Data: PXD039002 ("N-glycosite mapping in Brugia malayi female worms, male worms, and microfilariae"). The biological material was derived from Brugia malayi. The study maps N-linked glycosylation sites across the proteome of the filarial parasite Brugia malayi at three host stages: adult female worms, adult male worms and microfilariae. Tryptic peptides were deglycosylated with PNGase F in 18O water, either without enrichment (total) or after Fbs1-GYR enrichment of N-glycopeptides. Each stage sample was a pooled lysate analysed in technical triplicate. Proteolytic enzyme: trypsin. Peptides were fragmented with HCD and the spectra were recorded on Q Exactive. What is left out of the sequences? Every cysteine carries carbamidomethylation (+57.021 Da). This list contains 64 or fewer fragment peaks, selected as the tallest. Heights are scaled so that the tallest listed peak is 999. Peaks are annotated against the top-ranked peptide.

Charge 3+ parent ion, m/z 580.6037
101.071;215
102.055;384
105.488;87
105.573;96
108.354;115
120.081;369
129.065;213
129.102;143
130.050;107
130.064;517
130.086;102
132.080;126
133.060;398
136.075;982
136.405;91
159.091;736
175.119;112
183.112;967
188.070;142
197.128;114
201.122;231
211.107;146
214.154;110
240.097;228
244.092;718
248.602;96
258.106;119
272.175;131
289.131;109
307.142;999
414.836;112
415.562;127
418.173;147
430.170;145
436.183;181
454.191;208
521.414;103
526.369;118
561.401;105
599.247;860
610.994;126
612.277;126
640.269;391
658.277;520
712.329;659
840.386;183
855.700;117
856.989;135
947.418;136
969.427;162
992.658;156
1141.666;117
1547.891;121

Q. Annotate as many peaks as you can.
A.
307.142  y_2
436.183  y_3
599.247  y_4
712.329  y_5
840.386  y_6
969.427  y_7
658.277  b_5
129.102  y_1-H2O
130.086  y_1-NH3
289.131  y_2-H2O
418.173  y_3-H2O
211.107  b_2-H2O
454.191  b_4-H2O
640.269  b_5-H2O
102.055  a_1
201.122  a_2
240.097  internal EQ-H2O
244.092  internal DQ
258.106  internal EQ
430.170  internal DQW
101.071  Imm-Q
136.075  Imm-Y
159.091  Imm-W

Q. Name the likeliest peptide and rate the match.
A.
* EVDQWIEQLYECK [confident, 99%]

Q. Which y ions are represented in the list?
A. y2, y3, y4, y5, y6 and y7.